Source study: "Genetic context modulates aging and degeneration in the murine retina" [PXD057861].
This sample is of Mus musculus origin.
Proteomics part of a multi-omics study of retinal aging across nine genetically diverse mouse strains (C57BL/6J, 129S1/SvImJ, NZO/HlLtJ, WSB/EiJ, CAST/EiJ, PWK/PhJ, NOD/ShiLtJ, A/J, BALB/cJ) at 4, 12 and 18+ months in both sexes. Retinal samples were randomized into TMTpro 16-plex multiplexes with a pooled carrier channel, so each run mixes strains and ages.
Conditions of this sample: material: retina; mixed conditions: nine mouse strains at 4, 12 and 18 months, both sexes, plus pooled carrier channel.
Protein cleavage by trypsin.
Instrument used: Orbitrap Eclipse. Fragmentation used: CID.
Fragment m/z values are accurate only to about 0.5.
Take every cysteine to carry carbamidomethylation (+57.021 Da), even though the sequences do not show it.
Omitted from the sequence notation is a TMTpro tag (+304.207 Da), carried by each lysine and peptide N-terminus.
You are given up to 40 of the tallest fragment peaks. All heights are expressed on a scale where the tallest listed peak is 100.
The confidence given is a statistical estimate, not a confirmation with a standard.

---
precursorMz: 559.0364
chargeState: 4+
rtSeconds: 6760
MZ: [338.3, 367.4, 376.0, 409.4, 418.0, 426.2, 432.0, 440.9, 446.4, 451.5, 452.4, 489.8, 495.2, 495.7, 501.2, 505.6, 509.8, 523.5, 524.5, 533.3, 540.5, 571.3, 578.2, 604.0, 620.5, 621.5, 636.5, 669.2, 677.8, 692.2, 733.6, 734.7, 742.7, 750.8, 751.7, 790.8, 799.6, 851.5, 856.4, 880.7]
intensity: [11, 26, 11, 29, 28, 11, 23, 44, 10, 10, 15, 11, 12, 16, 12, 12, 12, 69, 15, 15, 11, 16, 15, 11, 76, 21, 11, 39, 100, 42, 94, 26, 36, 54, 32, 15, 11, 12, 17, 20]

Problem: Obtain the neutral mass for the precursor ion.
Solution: 2232.116 Da, from (m/z − 1.00728) × 4.

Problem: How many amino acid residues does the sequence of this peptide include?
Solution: The peptide is 16 residues long.

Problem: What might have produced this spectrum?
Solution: SLDLFNCEVTNLNAYR (firm, 99%)

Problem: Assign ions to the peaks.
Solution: 338.3 y(2) | 376.0 y(6)(2+) | 409.4 y(3) | 523.5 y(4) | 524.5 y(4) isotope | 540.5 y(9)(2+) | 620.5 b(3) or y(10)(2+) | 636.5 y(5) | 677.8 y(11)(2+) | 692.2 b(9)(2+) | 733.6 b(4) | 734.7 b(4) isotope | 742.7 b(10)(2+) | 750.8 y(12)(2+) | 790.8 b(11)-H2O(2+) | 799.6 b(11)(2+) | 851.5 y(7) | 880.7 b(5)

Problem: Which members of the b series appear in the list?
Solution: b4, b5, b9, b10 and b11.

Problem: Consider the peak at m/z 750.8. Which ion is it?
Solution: The identity of the m/z 750.8 peak is y(12)(2+): the last 12 residues (FNCEVTNLNAYR), charge 2+.

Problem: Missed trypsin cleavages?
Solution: None present.

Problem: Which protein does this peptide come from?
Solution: Acidic leucine-rich nuclear phosphoprotein 32 family member A (Anp32a, O35381), residues 117 to 132.